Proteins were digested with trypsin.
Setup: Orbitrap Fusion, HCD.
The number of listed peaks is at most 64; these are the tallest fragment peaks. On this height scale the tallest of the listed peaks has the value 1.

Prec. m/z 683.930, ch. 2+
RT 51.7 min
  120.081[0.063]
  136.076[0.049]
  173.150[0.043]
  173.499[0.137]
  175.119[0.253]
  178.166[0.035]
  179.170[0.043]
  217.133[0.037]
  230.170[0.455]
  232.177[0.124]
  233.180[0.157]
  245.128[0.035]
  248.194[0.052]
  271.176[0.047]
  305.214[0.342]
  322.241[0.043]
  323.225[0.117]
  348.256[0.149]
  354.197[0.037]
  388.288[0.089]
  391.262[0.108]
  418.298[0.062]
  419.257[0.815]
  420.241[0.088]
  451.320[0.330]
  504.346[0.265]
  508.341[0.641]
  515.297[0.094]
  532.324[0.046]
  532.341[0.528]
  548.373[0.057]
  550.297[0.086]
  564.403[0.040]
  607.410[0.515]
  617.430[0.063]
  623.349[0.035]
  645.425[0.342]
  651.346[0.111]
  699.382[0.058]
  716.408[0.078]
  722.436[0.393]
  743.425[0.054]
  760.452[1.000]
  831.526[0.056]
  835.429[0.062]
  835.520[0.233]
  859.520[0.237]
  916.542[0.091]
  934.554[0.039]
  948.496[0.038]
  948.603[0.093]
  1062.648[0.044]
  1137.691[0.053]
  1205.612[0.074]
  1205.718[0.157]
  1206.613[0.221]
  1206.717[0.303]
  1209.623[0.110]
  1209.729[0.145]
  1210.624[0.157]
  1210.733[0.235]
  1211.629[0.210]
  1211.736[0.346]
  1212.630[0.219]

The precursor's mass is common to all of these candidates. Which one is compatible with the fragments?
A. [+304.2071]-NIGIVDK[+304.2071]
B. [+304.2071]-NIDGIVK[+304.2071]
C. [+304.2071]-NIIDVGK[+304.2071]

Answer: C, [+304.2071]-NIIDVGK[+304.2071].

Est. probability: 0.99
Fragment ions: intact tag at 305.214, a1 at 391.262, b1 at 419.257, y1 at 451.320, a2 at 504.346, y2 at 508.341, b2 at 532.341, y3 at 607.410, a3 at 617.430, b3 at 645.425, y4 at 722.436, b4-17 at 743.425, b4 at 760.452, a5 at 831.526, y5 at 835.520, b5 at 859.520, b6 at 916.542, y6 at 948.603